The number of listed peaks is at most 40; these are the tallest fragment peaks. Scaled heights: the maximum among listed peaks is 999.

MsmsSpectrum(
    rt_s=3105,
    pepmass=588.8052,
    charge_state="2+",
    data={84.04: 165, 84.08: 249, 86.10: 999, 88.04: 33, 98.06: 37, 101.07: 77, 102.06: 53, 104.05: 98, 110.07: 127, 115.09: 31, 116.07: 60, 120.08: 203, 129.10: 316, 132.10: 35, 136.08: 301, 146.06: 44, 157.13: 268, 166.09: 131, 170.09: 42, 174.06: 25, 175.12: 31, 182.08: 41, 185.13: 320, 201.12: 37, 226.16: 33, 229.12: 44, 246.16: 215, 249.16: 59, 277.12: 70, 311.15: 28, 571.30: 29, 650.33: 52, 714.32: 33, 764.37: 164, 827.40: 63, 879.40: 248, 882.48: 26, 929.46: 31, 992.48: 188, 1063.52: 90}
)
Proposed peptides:
  IAIDNGRAAEF - almost certain
Elemental formula: C51H81N15O17; Calculated monoisotopic mass: 1175.5935 Da; Mass error: +2.0 ppm; Matched intensity: 61%; Backbone bonds with an ion: 7 of 10; Source protein: Zinc finger CCHC-type and RNA-binding motif-containing protein 1 (ZCRB1, Q8TBF4); Protein positions: 85-95; Precursor neutral mass: 1175.596 Da
Ions assigned: y1 at 166.09 | y6 at 650.33 | y7 at 764.37 | y8 at 879.40 | y9 at 992.48 | y10 at 1063.52 | b2 at 185.13 | b9 at 882.48 | y2-H2O at 277.12 | a2 at 157.13 | internal ID-CO at 201.12 | internal ID at 229.12 | immonium E-H2O at 84.04 | immonium L/I at 86.10 | immonium D at 88.04 | immonium E at 102.06 | immonium F at 120.08

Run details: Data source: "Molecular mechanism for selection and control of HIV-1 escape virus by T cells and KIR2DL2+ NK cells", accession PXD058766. The study covers Homo sapiens and Human immunodeficiency virus 1. The sample: strain: CD4.221-C*12:02; material: B lymphoblastoid cells; treatment: HIV-1 NL4-3 PolV472A infection; genotype: virus Pol V472A mutant; time: 3 days post infection; extract: HLA class I peptides (W6/32 immunoprecipitation); fraction: even fraction pool. Note that the peptides were measured with no protease digestion. Data were collected on Q Exactive HF.